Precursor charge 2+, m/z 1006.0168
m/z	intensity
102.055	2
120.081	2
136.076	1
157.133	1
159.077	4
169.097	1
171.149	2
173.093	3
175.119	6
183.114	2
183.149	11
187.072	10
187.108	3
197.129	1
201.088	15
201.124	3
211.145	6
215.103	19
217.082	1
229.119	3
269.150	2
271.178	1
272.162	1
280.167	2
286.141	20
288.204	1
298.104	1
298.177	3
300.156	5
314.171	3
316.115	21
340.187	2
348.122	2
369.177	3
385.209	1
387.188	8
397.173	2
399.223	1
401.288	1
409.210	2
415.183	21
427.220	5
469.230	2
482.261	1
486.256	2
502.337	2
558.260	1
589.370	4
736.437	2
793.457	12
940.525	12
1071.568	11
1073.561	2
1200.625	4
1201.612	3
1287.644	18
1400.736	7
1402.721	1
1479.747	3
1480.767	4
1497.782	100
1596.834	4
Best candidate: VDAEVPLSEMFGFSTILR
Match confidence: 0.99
Competing matches: none in contention
PTMs: none; Formula: C91H143N21O28S; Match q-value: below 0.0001; Residues the ladder does not order: V1-D2, S8-E9
Fragment assignments: y13 = 1497.782; b4 = 415.183; internal DAE = 316.115; b3 = 286.141; b2 = 215.103; y11 = 1287.644; internal AE = 201.088; y8 = 940.525; y7 = 793.457; internal PL-CO = 183.149; y9 = 1071.568; internal DA = 187.072; a4 = 387.188; y12 = 1400.736; y1 = 175.119; internal PL = 211.145; internal PLSE = 427.220; internal AEV = 300.156; y13-NH3 = 1480.767; internal DA-CO = 159.077; y5 = 589.370; internal EV = 229.119; internal LS = 201.124; internal AE-CO = 173.093; internal PLS = 298.177; a2 = 187.108; b4-H2O = 397.173; imm. E = 102.055; internal LS-H2O = 183.114; y6 = 736.437; imm. F = 120.081; internal SEM = 348.122; internal PLS-H2O = 280.167; y4 = 502.337; internal VP = 197.129; internal SE = 217.082; y2 = 288.204; y3 = 401.288; internal DAE-H2O = 298.104; internal PLSEM = 558.260; y2-NH3 = 271.178

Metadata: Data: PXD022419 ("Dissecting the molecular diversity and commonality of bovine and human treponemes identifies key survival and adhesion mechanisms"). Sample details: material: cell pellet. The protein sample was treated with trypsin for digestion. The instrument in this experiment was Q Exactive.